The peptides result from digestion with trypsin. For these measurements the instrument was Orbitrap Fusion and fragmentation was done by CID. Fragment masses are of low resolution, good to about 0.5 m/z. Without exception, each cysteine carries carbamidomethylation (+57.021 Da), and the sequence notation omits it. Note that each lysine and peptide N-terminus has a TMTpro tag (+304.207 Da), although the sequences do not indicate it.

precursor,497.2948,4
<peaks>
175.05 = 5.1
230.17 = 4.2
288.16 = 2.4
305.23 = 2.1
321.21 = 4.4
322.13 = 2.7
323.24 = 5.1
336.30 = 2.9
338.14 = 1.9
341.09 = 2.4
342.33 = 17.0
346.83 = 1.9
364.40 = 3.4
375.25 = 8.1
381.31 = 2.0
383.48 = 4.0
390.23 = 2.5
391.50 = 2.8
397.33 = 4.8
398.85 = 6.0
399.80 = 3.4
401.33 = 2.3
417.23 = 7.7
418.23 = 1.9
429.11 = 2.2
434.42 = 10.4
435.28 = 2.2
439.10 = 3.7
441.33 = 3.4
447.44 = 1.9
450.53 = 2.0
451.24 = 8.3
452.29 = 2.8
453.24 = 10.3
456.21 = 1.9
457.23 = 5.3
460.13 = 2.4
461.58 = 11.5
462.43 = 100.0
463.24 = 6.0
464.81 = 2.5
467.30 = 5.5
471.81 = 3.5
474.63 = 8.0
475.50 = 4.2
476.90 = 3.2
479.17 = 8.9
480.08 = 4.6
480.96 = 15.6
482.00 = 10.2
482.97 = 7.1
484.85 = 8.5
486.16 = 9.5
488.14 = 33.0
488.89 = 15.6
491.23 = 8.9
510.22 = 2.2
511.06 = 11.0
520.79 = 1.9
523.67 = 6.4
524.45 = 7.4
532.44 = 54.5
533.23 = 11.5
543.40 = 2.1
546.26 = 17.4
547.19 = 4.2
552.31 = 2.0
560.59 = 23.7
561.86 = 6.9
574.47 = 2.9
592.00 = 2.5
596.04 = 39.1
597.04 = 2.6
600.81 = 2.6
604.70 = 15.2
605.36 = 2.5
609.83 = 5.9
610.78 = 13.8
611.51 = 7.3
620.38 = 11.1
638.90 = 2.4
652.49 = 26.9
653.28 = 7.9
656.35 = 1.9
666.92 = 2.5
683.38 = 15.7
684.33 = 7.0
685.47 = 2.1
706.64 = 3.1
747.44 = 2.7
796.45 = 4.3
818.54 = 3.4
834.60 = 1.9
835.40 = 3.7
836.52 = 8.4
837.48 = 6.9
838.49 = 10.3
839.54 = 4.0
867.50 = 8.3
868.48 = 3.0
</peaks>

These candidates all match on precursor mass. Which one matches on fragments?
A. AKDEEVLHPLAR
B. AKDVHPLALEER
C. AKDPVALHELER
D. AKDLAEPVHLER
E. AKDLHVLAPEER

The peptide is AKDPVALHELER (C).

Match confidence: 0.99
Explained peaks:
* 462.43 = b3++
* 532.44 = y9++
* 596.04 = b6++
* 652.49 = b7++
* 560.59 = b5++
* 546.26 = y4
* 342.33 = y5++
* 683.38 = y5
* 511.06 = b4++
* 434.42 = y7++
* 867.50 = y7
* 417.23 = y3
* 684.33 = y5 13C
* 175.05 = y1
* 796.45 = y6
* 547.19 = y4 13C
* 868.48 = y7 13C
* 418.23 = y3 13C